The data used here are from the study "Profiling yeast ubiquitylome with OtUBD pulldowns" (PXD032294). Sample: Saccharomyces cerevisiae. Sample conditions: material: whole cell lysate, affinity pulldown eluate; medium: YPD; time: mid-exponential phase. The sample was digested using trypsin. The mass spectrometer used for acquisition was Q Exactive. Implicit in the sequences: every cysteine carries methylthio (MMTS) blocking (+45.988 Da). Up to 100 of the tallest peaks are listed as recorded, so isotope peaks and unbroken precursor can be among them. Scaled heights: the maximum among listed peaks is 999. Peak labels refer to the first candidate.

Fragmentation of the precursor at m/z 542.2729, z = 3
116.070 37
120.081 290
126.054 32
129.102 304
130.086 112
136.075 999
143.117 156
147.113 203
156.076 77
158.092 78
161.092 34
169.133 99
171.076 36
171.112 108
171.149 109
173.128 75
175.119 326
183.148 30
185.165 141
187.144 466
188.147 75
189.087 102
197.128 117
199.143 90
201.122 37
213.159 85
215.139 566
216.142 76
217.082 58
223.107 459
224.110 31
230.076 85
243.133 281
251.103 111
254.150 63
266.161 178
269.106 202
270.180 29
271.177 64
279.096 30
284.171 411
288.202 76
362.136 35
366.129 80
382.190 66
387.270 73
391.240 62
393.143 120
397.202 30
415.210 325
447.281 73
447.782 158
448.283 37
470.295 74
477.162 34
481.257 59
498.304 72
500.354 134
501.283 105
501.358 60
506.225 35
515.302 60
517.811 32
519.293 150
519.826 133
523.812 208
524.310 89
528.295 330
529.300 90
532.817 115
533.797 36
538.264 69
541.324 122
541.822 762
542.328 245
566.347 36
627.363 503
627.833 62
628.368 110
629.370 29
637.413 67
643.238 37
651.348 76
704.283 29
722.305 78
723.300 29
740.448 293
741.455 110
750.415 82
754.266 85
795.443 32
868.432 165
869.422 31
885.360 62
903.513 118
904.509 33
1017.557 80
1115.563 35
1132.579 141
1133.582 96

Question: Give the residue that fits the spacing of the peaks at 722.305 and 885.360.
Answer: Gap 163.055: tyrosine (Y), residue mass 163.063.

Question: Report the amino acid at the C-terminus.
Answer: Lysine, i.e. K.

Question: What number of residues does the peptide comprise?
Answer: Number of residues: 13.

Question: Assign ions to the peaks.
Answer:
m/z 147.11: y1 +K
m/z 284.17: y2 +H
m/z 415.21: y3 +M
m/z 528.30: y4 +I
m/z 627.36: y5 +V
m/z 740.45: y6 +L
m/z 903.51: y7 +Y
m/z 1017.56: y8 +N
m/z 1132.58: y9 +D
m/z 243.13: b2 +IE
m/z 722.31: b6
m/z 885.36: b7 +Y
m/z 129.10: y1-18
m/z 130.09: y1-17
m/z 266.16: y2-18
m/z 397.20: y3-18
m/z 1115.56: y9-17
m/z 704.28: b6-18
m/z 215.14: a2
m/z 366.13: internal SYD
m/z 382.19: internal IMH
m/z 481.26: internal VIMH
m/z 506.23: internal DNYL
m/z 136.08: imm. Y
m/z 216.14: a2 13C
m/z 529.30: y4 13C
m/z 628.37: y5 13C
m/z 629.37: y5 13C2
m/z 741.46: y6 13C
m/z 904.51: y7 13C
m/z 1133.58: y9 13C

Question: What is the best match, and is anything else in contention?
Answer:
- IESYDNYLVIMHK: 99%